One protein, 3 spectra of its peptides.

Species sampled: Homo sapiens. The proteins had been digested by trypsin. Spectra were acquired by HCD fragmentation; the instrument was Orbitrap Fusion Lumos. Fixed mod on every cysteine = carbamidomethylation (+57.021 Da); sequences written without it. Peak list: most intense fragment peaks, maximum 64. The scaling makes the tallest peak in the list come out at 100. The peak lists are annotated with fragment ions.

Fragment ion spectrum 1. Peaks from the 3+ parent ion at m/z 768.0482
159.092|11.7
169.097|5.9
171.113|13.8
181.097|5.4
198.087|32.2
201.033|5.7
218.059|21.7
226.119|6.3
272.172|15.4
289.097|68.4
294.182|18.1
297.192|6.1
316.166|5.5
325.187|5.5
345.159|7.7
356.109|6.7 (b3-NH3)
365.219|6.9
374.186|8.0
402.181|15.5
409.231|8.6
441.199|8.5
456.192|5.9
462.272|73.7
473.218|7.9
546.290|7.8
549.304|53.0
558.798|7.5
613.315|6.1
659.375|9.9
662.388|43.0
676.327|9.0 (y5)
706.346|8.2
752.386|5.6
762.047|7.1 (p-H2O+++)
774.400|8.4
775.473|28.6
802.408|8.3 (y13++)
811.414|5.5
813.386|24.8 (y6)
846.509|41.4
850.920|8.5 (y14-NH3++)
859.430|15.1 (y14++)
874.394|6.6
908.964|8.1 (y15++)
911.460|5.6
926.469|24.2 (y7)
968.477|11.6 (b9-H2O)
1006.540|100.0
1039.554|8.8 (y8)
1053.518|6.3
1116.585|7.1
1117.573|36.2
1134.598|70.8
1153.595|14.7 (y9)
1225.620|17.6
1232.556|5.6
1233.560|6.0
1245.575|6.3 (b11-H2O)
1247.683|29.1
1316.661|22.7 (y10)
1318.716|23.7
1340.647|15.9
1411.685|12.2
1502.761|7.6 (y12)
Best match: QEDLVNTSVYNILHEEDRK
Estimated probability: 99%
Looks chimeric with: GCALQCAILSPAFK, charge 2, m/z 768.39; its peaks: b2 218.059, b3 289.097, y2 294.182, y3 365.219, b4 402.181, y4 462.272, y5 549.304, y6 662.388, y7 775.473, y8 846.509, b8 874.394, y9 1006.540, y10 1134.598, y11 1247.683, y12 1318.716

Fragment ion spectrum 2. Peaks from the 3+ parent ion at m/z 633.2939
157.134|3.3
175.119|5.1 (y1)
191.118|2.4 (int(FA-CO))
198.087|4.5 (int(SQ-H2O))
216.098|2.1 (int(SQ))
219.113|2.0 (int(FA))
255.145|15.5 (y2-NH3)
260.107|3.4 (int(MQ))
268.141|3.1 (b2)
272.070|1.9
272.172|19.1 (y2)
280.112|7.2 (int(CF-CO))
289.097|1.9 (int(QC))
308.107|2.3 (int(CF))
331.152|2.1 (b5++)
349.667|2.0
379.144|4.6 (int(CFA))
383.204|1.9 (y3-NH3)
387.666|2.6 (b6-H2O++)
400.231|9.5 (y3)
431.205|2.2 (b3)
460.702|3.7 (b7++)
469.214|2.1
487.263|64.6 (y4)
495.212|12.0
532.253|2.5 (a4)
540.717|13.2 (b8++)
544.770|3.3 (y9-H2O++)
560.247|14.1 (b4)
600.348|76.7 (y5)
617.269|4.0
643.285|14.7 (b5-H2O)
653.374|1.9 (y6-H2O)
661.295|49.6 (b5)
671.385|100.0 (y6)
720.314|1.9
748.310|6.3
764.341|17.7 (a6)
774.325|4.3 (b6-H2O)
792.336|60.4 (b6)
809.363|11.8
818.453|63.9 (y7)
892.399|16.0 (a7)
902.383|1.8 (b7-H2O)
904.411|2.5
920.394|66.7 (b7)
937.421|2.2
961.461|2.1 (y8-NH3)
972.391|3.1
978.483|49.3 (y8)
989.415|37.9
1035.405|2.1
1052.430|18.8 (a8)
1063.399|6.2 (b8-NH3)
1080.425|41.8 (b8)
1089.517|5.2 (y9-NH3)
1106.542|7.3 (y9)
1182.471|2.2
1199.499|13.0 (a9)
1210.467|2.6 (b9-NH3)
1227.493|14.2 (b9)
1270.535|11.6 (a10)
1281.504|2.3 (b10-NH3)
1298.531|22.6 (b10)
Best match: (pyro)-QRYETMQCFALSQPR
Estimated probability: 99%

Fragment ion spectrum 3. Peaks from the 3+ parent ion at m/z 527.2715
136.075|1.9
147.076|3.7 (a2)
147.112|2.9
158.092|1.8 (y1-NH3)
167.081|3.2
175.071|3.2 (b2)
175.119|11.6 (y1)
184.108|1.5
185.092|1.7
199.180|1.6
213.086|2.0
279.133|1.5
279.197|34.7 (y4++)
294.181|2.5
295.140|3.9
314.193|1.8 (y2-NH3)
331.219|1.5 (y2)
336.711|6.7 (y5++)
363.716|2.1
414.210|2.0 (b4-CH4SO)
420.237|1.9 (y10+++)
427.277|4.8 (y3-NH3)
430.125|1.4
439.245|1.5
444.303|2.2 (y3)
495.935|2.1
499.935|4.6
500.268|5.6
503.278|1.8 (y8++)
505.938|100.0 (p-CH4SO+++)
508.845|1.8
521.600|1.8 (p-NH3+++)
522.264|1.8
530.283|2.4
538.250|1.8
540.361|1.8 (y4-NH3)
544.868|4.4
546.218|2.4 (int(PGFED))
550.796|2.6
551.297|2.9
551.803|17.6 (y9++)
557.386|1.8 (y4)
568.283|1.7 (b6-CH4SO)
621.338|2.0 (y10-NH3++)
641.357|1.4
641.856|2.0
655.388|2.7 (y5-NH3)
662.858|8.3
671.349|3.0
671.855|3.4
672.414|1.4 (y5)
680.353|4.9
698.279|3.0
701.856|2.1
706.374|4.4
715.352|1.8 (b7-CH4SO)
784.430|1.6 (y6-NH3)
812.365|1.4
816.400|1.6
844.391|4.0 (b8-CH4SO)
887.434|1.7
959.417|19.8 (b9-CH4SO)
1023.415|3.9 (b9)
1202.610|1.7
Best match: SSM(ox)RPGFEDIIRR
Estimated probability: 99%

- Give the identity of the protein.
  Nuclear receptor coactivator 3 (NCOA3, Q9Y6Q9).

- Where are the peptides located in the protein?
  QEDLVNTSVYNILHEEDRK (149-167), QRYETMQCFALSQPR (219-233), SSMRPGFEDIIRR (287-299).

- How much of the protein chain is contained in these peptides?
  A total of 47 of 1424 residues (3%).